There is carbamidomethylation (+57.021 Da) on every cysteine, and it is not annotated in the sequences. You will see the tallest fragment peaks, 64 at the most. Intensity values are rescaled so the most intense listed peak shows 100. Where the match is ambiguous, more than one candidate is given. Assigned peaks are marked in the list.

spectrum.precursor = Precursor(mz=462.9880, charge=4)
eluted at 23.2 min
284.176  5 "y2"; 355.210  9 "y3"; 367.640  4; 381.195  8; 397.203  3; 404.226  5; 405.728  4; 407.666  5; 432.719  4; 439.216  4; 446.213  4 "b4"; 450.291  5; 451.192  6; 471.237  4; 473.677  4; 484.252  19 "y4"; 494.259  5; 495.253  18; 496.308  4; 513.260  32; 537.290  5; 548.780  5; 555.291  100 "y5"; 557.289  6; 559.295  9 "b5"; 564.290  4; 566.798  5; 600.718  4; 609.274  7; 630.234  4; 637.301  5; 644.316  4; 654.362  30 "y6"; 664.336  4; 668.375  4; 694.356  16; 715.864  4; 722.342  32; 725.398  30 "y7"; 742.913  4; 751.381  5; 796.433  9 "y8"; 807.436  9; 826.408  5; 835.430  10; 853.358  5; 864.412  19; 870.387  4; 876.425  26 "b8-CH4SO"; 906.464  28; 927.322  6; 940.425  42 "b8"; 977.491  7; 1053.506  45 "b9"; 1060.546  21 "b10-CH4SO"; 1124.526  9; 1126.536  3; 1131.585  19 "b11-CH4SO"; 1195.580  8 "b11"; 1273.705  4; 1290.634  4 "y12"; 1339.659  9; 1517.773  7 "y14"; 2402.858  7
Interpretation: AM[+15.9949]LNIHEDIAAVAEAHK (99%)
Modifications: oxidation on M2; Elemental formula: C79H129N23O26S; Calculated mass: 1847.9200 Da; Precursor mass error: +1.6 ppm; Precursor neutral mass: 1847.923 Da; Order taken from the database: A1-L3, H6-D8, H16-K17

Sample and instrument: Sampled organism(s): Phytophthora nicotianae. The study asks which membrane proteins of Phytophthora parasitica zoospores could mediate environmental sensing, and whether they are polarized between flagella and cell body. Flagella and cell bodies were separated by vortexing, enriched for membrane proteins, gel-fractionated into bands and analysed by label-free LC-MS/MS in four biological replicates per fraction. Recorded for this sample: material: zoospore flagella membrane fraction; time: zoospore stage; medium: V8 liquid medium, then 2% water agar for 7 days, zoospores released in water; extract: membrane-enriched (Mem-PER), SDS-PAGE gel band in-gel tryptic digest. Proteins were subjected to digestion with trypsin. Data acquired on timsTOF Pro.